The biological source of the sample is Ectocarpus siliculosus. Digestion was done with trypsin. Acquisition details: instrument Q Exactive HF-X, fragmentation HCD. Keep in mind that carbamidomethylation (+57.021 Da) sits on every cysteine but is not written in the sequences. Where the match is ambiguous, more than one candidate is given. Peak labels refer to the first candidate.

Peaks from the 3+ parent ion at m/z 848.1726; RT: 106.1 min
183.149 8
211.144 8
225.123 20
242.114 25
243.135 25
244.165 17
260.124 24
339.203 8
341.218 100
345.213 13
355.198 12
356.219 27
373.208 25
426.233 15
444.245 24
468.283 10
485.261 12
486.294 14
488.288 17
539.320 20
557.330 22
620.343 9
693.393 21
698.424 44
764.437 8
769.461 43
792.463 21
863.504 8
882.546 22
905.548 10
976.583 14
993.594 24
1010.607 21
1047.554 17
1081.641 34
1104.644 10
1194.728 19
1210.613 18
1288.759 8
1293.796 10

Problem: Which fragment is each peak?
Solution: {"int PL-CO": 183.149, "int PL": 211.144, "b3-H2O": 242.114, "y2": 244.165, "b3": 260.124, "int PLQ": 339.203, "y3": 341.218, "a4": 345.213, "b4-H2O": 355.198, "b4": 373.208, "b5-H2O": 468.283, "b5": 486.294, "y4": 488.288, "b6-H2O": 539.320, "b6": 557.330, "y6": 698.424, "y7": 769.461, "y8": 882.546, "y19²⁺": 993.594, "y9": 1010.607, "y10": 1081.641, "y11": 1194.728, "y12": 1293.796}

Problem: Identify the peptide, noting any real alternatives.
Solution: TSAILAPSLGPLQVLAQLAPIFPPK
How sure: 99%
Other candidates: none found

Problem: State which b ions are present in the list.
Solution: b3, b4, b5 and b6.

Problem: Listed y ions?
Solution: y2, y3, y4, y6, y7, y8, y9, y10, y11, y12 and y19.

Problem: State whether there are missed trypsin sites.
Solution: The peptide contains none.